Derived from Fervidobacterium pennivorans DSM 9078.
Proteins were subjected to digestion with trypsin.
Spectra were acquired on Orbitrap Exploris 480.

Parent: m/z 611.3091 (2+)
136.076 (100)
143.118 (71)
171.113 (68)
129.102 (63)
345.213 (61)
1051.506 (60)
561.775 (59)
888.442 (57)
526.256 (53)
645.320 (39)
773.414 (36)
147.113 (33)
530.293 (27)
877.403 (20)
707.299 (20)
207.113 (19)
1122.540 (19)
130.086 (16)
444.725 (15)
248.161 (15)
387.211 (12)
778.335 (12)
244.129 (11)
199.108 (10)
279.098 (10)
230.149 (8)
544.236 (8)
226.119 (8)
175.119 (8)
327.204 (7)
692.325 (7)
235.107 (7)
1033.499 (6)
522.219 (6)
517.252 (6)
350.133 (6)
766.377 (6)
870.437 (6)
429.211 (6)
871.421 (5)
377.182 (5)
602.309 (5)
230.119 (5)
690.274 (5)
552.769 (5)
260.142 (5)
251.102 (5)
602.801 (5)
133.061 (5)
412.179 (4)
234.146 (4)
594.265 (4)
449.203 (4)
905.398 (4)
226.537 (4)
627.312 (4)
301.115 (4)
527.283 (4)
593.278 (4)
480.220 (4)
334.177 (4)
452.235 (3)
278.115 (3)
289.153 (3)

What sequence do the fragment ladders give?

The neutral mass is 1220.604 Da for the 2+ precursor at m/z 611.3091.

y ladder as read from the C-terminus, with water plus a proton (19.018) as the base:
y1 147.113: +128.095 = K
y2 248.161: +101.048 = T
y3 345.213: +97.052 = P
y5 530.293: +185.080 = tentatively A + N, or G + Q, order unknown
y6 645.320: +115.027 = D
y7 773.414: +128.094 = K
y8 888.442: +115.028 = D
y9 1051.506: +163.064 = Y
y10 1122.540: +71.034 = A
Gap from the last y ion to MH+: 99.07 = V

b ions read from the N-terminal end; the starting point is a proton (1.007):
b2 171.113: +170.106 = tentatively A + V, or G + L/I, order unknown
b3 334.177: +163.064 = Y
b4 449.203: +115.026 = D
b6 692.325: +243.122 = tentatively D + K, or R + S, order unknown
b8 877.403: +185.078 = tentatively A + N, or G + Q, order unknown
Difference between MH+ less water and the last b ion: 326.20 = an unassigned stretch

That gives VAYDKD<gap 185.078>PTK; these steps do not settle the rest.

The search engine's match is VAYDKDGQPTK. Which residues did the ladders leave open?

The gap of 185.078 is GQ, calculated 185.080.
Its calculated mass is 1220.604 Da, and the precursor gives 1220.604.

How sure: 0.99
Ions assigned: {"imm Y": 136.076, "a2": 143.118, "b2": 171.113, "y1-18": 129.102, "y3": 345.213, "y9": 1051.506, "y10(2+)": 561.775, "y8": 888.442, "y9(2+)": 526.256, "y6": 645.320, "y7": 773.414, "y1": 147.113, "y5": 530.293, "b8": 877.403, "internal AY-28": 207.113, "y10": 1122.540, "y1-17": 130.086, "y8(2+)": 444.725, "y2": 248.161, "y7(2+)": 387.211, "internal DK": 244.129, "internal PT": 199.108, "internal YD": 279.098, "y2-18": 230.149, "internal QP": 226.119, "y3-18": 327.204, "b6": 692.325, "internal AY": 235.107, "y9-18": 1033.499, "internal YDKD": 522.219, "y9-18(2+)": 517.252, "internal AYD": 350.133, "y8-18": 870.437, "internal KDGQ": 429.211, "y8-17": 871.421, "precursor-18(2+)": 602.309, "y10-18(2+)": 552.769, "internal YD-28": 251.102, "precursor-17(2+)": 602.801, "b4": 449.203, "y6-18": 627.312, "internal DGQ": 301.115, "b3": 334.177, "b5(2+)": 289.153}